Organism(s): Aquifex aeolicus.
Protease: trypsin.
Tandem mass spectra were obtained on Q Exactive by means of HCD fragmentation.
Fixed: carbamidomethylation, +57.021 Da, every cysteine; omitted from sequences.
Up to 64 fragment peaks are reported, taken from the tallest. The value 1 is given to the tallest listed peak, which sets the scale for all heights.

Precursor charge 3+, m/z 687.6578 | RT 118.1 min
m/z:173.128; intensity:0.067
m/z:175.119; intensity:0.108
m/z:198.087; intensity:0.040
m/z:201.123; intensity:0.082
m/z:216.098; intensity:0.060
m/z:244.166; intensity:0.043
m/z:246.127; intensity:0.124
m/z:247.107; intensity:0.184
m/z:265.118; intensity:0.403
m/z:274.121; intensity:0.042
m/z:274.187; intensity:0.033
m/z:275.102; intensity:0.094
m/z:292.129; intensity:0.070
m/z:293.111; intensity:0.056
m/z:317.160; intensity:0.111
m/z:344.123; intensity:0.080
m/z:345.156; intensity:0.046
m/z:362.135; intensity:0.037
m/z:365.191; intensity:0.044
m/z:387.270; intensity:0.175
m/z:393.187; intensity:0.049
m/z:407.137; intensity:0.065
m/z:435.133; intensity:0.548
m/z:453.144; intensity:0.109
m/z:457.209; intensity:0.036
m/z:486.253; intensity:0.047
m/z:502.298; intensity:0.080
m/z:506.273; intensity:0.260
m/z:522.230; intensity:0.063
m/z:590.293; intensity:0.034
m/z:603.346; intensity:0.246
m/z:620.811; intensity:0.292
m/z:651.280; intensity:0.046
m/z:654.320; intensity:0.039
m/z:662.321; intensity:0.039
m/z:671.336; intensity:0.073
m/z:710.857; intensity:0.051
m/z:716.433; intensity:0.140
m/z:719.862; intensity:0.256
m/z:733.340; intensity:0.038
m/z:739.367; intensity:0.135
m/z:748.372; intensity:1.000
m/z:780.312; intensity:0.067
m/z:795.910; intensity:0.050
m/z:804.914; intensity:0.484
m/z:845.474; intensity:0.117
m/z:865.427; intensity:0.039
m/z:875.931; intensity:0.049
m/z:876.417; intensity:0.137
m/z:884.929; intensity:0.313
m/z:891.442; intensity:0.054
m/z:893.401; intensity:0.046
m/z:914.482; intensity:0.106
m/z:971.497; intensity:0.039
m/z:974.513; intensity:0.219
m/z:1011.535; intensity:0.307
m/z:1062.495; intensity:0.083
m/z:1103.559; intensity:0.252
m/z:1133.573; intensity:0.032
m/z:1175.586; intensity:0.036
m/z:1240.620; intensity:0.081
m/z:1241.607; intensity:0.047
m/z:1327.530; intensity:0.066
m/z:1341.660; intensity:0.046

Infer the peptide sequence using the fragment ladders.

A neutral mass of 2059.952 Da follows from the precursor at m/z 687.6578 with charge 3+.

y series, C-terminal residue first, counted from water plus a proton (19.018):
y1 175.119: +156.101 = R
y2 274.187: +99.068 = V
y3 387.270: +113.083 = L/I
y4 502.298: +115.028 = D
y5 603.346: +101.048 = T
y6 716.433: +113.087 = L/I
y7 845.474: +129.041 = E
y8 974.513: +129.039 = E
y9 1103.559: +129.046 = E
y10 1240.620: +137.061 = H
y11 1341.660: +101.040 = T
Remaining mass between the last y ion and MH+: 719.30 = an unassigned stretch

The b ladder begins at 1.007 (a proton) and is read from the N-terminus:
b2 293.111: +292.104 = possibly E + Y
b3 453.144: +160.033 = C(+57.02)

Across the two ladders, b 453.144 to the complement of y 1341.660: 267.16 = an unassigned stretch

That gives {292.104}C{267.16}THEEELTDLVR; these steps do not settle the rest. I and L are not distinguished.

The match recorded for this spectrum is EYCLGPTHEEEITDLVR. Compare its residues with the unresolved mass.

EY accounts for the 292.104 gap (calc. 292.106).
LGP accounts for the 267.16 gap (calc. 267.158).
Peptide mass: 2059.952 Da (calculated).

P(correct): 99%
Explained peaks: 748.37 = y13++ | 435.13 = b3-H2O | 804.91 = y14++ | 265.12 = a2 | 884.93 = y15++ | 620.81 = y10++ | 719.86 = y12++ | 1103.56 = y9 | 603.35 = y5 | 974.51 = y8 | 387.27 = y3 | 716.43 = y6 | 876.42 = y15-NH3++ | 739.37 = y13-H2O++ | 246.13 = int CL-CO | 845.47 = y7 | 453.14 = b3 | 175.12 = y1 | 275.10 = b2-H2O | 1240.62 = y10 | 502.30 = y4 | 671.34 = y11++ | 1327.53 = b11-H2O | 293.11 = b2 | 710.86 = y12-H2O++ | 795.91 = y14-H2O++ | 393.19 = int GPTH | 875.93 = y15-H2O++ | 1341.66 = y11 | 274.12 = int CL | 590.29 = y15+++ | 274.19 = y2